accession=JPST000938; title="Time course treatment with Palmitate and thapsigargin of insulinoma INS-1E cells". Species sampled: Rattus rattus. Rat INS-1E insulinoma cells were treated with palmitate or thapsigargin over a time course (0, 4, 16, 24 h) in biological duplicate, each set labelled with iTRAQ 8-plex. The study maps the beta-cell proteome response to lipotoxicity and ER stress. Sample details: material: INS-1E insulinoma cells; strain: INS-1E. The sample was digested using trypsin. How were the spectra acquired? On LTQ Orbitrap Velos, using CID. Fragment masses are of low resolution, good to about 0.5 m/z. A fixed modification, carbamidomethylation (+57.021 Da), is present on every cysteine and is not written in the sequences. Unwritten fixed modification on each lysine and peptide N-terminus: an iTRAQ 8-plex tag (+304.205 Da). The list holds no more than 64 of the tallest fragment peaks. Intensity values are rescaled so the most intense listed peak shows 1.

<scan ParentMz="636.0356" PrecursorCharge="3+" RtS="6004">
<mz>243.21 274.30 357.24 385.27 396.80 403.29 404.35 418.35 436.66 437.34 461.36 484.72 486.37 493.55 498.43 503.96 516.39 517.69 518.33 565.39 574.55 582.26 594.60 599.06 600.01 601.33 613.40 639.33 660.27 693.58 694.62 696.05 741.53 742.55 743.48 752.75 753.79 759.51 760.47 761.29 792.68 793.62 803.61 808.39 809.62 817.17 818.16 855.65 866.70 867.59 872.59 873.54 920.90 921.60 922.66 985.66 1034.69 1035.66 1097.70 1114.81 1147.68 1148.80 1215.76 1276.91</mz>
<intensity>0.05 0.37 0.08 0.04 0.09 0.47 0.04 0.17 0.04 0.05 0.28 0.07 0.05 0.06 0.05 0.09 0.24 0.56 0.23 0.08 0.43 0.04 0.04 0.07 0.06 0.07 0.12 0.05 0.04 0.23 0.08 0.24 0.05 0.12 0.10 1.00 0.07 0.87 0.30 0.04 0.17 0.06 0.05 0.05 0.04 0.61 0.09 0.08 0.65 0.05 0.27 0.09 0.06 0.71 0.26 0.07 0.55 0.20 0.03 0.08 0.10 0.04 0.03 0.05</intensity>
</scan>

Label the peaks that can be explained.
274.30 y2, 385.27 y3-H2O, 396.80 b5++, 403.29 y3, 404.35 y3 isotope, 418.35 b1, 461.36 b6++, 493.55 y8++, 498.43 y4-H2O, 516.39 y4, 517.69 b7++, 565.39 b2, 574.55 b8++, 613.40 y5-NH3, 693.58 b4, 694.62 b4 isotope, 696.05 b10++, 741.53 y6-H2O, 752.75 b11++, 759.51 y6, 760.47 y6 isotope, 792.68 b5, 793.62 b5 isotope, 817.17 b12++, 866.70 b13++, 872.59 y7, 873.54 y7 isotope, 921.60 b6, 922.66 b6 isotope, 985.66 y8, 1034.69 b7, 1035.66 b7 isotope, 1097.70 y9-NH3, 1114.81 y9, 1147.68 b8, 1148.80 b8 isotope, 1276.91 b9

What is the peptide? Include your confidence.
* IFGAVEILENLEVR (0.99)

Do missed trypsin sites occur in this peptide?
No missed cleavages.